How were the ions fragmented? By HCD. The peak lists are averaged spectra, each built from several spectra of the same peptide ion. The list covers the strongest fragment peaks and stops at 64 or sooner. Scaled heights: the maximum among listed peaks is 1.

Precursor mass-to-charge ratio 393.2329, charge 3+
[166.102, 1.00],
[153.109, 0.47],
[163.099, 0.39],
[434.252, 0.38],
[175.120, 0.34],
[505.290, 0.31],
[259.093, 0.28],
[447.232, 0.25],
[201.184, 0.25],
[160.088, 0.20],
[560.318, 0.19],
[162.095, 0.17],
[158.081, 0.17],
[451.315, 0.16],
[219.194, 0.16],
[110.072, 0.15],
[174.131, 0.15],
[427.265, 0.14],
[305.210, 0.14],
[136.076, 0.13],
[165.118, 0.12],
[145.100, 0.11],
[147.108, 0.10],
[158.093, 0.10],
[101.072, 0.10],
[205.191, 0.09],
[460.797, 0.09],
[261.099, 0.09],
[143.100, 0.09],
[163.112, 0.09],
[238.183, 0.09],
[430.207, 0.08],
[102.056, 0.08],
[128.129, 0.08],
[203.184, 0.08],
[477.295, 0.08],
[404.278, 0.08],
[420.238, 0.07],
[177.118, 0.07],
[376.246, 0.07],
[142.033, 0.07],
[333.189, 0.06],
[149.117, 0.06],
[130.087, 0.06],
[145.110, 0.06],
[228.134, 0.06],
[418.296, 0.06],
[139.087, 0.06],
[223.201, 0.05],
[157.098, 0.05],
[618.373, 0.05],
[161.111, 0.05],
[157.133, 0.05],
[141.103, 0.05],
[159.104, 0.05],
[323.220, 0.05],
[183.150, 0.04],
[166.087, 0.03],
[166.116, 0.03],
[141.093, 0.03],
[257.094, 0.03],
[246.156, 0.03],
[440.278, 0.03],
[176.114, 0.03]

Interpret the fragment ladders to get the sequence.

The 3+ precursor ion, m/z 393.2329, has neutral mass 1176.677 Da.

y series read C-terminus first; origin at water plus a proton (19.018):
y1 175.120: +156.102 = R
y2 246.156: +71.036 = A
y3 333.189: +87.033 = S
y4 447.232: +114.043 = N
y5 560.318: +113.086 = L/I
From the last y ion to the intact peptide (MH+): 617.37 = a gap of unknown composition

b ladder as read from the N-terminus, with a proton (1.007) as the base:
b1 434.252: +433.245 = E with the terminal +304.21
b2 505.290: +71.038 = A
b3 618.373: +113.083 = L/I

It matches [+304.2054]-EAIINSAR, which is 1176.677 Da by calculation. Caveat: nothing in these steps tells L from I.

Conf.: very strong, 99%
Fragment matches: imm. E at 102.056 | y1-NH3 at 158.093 | y1 at 175.120 | y2 at 246.156 | whole tag at 305.210 | y3 at 333.189 | y4-NH3 at 430.207 | b1 at 434.252 | y4 at 447.232 | a2 at 477.295 | b2 at 505.290 | y5 at 560.318 | b3 at 618.373